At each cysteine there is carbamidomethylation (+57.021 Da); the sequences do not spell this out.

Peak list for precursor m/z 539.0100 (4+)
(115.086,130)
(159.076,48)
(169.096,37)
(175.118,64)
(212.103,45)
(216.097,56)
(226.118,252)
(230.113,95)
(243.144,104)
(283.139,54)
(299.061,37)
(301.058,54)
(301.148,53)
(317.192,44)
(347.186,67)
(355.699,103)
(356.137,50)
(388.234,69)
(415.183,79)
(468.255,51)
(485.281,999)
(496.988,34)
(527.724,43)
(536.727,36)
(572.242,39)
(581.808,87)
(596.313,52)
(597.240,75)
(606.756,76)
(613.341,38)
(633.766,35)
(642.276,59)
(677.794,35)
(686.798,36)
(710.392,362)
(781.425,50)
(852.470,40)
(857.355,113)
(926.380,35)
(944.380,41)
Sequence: MSHPSGPYSQASAAAPQPAAAR
Posterior probability: 99%
Other contenders: none
Elemental formula: C91H141N29O30S
Precursor error: -0.5 ppm
Matched intensity: 87%
Species: Homo sapiens
Matched peaks:
(115.086,130) <?>
(159.076,48) <internal AS>
(169.096,37) <internal AP>
(175.118,64) <y1>
(212.103,45) <internal ASA-H2O>
(216.097,56) <internal SQ>
(226.118,252) <internal PQ>
(230.113,95) <internal ASA>
(243.144,104) <y5++>
(283.139,54) <?>
(299.061,37) <?>
(301.058,54) <?>
(301.148,53) <internal ASAA>
(317.192,44) <y3>
(347.186,67) <y7-NH3++>
(355.699,103) <y7++>
(356.137,50) <b3>
(388.234,69) <y4>
(415.183,79) <?>
(468.255,51) <y5-NH3>
(485.281,999) <y5>
(496.988,34) <?>
(527.724,43) <b10-H2O++>
(536.727,36) <b10++>
(572.242,39) <b11++>
(581.808,87) <?>
(596.313,52) <y6-NH3>
(597.240,75) <b6>
(606.756,76) <b12-H2O++>
(613.341,38) <y6>
(633.766,35) <?>
(642.276,59) <b13-H2O++>
(677.794,35) <b14-H2O++>
(686.798,36) <b14++>
(710.392,362) <y7>
(781.425,50) <y8>
(852.470,40) <y9>
(857.355,113) <b8>
(926.380,35) <b9-H2O>
(944.380,41) <b9>

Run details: The sample analysed here came from Homo sapiens. Cleavage enzyme: trypsin. Fragmentation was done with HCD.